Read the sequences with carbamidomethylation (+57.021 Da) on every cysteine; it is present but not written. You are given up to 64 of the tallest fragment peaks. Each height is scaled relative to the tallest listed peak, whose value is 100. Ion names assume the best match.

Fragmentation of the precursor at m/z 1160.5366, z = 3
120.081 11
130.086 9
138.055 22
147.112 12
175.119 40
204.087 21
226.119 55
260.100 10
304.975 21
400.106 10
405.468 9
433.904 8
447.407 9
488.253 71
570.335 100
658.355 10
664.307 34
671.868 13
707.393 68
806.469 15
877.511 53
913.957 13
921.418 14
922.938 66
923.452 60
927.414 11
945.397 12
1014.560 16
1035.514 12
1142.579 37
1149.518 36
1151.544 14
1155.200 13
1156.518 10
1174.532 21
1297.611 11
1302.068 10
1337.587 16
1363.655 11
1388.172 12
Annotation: [(175.119, "y1 +R"), (570.335, "y5"), (707.393, "y6 +H"), (806.469, "y7 +V"), (877.511, "y8 +A"), (1014.560, "y9 +H"), (671.868, "y12^2 +SLQ"), (664.307, "b6"), (921.418, "b8 +QE"), (1149.518, "b10 +LD"), (1302.068, "b23^2"), (1337.587, "b24^2 +A"), (945.397, "b17-H2O^2"), (120.081, "imm F")]
Best match: RGTFSDQELDAQSLDDEDDSLQHAVHPALNR [0.90]
Mass error: -3.0 ppm
Matched intensity: 44%
Protein match: SLAIN motif-containing protein 2 (Slain2, Q8CI08)
Neutral mass: 3478.588 Da

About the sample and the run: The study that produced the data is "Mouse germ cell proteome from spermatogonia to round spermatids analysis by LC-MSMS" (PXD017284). The analysed material came from Mus musculus. The sample: material: male germ cells; time: round spermatids; fraction: fraction 1. Digestion of the proteins employed trypsin. Which instrument and fragmentation? Q Exactive HF and HCD.